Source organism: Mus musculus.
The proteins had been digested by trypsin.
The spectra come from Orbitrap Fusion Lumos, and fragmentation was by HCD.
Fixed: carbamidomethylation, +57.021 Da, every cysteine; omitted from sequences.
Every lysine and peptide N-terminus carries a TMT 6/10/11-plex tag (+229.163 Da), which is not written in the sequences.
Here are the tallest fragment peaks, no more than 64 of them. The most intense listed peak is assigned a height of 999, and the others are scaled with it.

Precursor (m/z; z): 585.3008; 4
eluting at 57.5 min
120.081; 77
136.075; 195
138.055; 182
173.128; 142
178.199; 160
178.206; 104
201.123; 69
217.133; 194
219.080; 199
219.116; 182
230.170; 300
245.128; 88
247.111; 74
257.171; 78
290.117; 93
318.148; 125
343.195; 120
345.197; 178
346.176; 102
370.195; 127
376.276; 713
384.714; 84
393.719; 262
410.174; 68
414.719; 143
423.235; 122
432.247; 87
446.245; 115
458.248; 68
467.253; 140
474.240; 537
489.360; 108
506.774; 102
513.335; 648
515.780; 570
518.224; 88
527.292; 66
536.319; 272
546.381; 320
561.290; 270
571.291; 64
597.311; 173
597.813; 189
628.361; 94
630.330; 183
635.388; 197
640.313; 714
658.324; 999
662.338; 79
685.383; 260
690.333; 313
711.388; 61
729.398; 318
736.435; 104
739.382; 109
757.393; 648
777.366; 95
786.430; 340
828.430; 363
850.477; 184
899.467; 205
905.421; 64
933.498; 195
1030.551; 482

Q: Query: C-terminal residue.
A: Lysine, written K.

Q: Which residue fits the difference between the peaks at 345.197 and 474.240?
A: A difference of 129.043 is observed; it matches glutamate (E), residue mass 129.043.

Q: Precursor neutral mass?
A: 2337.174 Da = 4 × (m/z − 1.00728).

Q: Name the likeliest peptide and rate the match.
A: {"DEPSVAAM[+15.9949]VYPFTGDHK": "almost certain"}

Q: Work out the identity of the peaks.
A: 376.276 y1, 513.335 y2, 257.171 y2^2+, 628.361 y3, 685.383 y4, 343.195 y4^2+, 786.430 y5, 393.719 y5^2+, 933.498 y6, 467.253 y6^2+, 1030.551 y7, 515.780 y7^2+, 597.311 y8^2+, 345.197 b1, 474.240 b2, 571.291 b3, 658.324 b4, 757.393 b5, 828.430 b6, 899.467 b7, 384.714 y5-H2O^2+, 458.248 y6-H2O^2+, 506.774 y7-H2O^2+, 640.313 b4-H2O, 739.382 b5-H2O, 446.245 a2, 630.330 a4, 729.398 a5, 217.133 int PF-CO, 219.080 int AM[+15.9949], 219.116 int M[+15.9949]V-CO, 245.128 int PF, 247.111 int M[+15.9949]V, 290.117 int AAM[+15.9949], 318.148 int AM[+15.9949]V, 346.176 int PFT, 410.174 int M[+15.9949]VY, 518.224 int PFTGD, 120.081 imm. F, 136.075 imm. Y, 230.170 cleaved tag, 597.813 y8^2+ 13C

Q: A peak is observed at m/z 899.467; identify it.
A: Ion b7 is the peak at m/z 899.467: the first 7 residues (DEPSVAA), charge 1+.

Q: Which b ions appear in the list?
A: b1, b2, b3, b4, b5, b6 and b7.

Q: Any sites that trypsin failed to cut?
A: None were missed.

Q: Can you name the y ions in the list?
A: y1, y2, y3, y4, y5, y6, y7 and y8.